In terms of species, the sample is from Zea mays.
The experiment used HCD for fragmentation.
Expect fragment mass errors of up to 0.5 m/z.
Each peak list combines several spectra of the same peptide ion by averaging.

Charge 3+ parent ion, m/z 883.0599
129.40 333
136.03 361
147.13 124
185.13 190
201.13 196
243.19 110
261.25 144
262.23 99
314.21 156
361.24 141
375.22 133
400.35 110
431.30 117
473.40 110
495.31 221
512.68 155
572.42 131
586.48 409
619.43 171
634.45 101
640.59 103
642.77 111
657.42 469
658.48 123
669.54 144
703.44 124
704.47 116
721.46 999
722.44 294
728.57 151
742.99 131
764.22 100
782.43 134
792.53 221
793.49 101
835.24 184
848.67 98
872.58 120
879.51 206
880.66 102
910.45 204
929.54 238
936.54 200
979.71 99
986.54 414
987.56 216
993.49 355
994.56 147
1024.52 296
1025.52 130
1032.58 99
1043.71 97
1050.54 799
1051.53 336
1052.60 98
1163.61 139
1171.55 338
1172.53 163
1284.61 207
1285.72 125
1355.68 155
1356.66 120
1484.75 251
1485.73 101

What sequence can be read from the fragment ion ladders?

The precursor's neutral mass is 2646.158 Da, given m/z 883.0599 and charge 3+.

The y ions, taken from the C-terminus, build up from water plus a proton (19.018):
y1 147.13: +128.11 = K/Q
y2 261.25: +114.12 = N
y(n) 495.31: +234.06 = a gap (residues unknown)
y(n) 721.46: +226.15 = a gap, perhaps E + P, or L/I + L/I
y(n) 792.53: +71.07 = A
y(n) 879.51: +86.98 = S
y(n) 936.54: +57.03 = G
y(n) 993.49: +56.95 = G
y(n) 1050.54: +57.05 = G
y(n) 1163.61: +113.07 = L/I
Spacing between the final y ion and MH+: 1483.56 = a gap (residues unknown)

In the b series, reading runs from the N-terminus and begins at a proton (1.007):
b(n) 375.22: +374.21 = a gap (residues unknown)
b(n) 619.43: +244.21 = a gap, perhaps D + E, or F + P, or L/I + M, or M(+15.99) + P
b(n) 782.43: +163.00 = Y
b(n) 910.45: +128.02 = K/Q
b(n) 1024.52: +114.07 = N
b(n) 1171.55: +147.03 = F
b(n) 1284.61: +113.06 = L/I
b(n) 1355.68: +71.07 = A
b(n) 1484.75: +129.07 = E

Sequence with mass gaps: {374.21}{244.21}Y(K/Q)NFLAELGGGSA{226.15}{234.06}N(K/Q). I and L are not distinguished.

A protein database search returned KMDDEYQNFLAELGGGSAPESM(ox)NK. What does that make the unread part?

374.21 = KMD (calculated 374.162)
244.21 = DE (calculated 244.070)
226.15 = PE (calculated 226.095)
234.06 = SM(ox) (calculated 234.067)
The peptide's calculated mass is 2646.158 Da.

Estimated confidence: firm, 99%
Ions assigned: 147.13 y1+ +K, 261.25 y2+ +N, 495.31 y4+ +SM(ox), 721.46 y6+ +PE, 361.24 y6++, 792.53 y7+ +A, 879.51 y8+ +S, 936.54 y9+ +G, 993.49 y10+ +G, 1050.54 y11+ +G, 1163.61 y12+ +L, 375.22 b3+ +KMD, 619.43 b5+ +DE, 782.43 b6+ +Y, 910.45 b7+ +Q, 1024.52 b8+ +N, 1171.55 b9+ +F, 586.48 b9++, 1284.61 b10+ +L, 1355.68 b11+ +A, 1484.75 b12+ +E, 742.99 b12++, 703.44 y6-H2O+, 1032.58 y11-H2O+, 243.19 b2-NH3+ or y2-H2O+, 136.03 Y immonium, 722.44 y6+ 13C, 793.49 y7+ 13C, 880.66 y8+ 13C, 994.56 y10+ 13C, 1025.52 b8+ 13C, 1051.53 y11+ 13C, 1172.53 b9+ 13C, 1285.72 b10+ 13C, 1356.66 b11+ 13C, 1485.73 b12+ 13C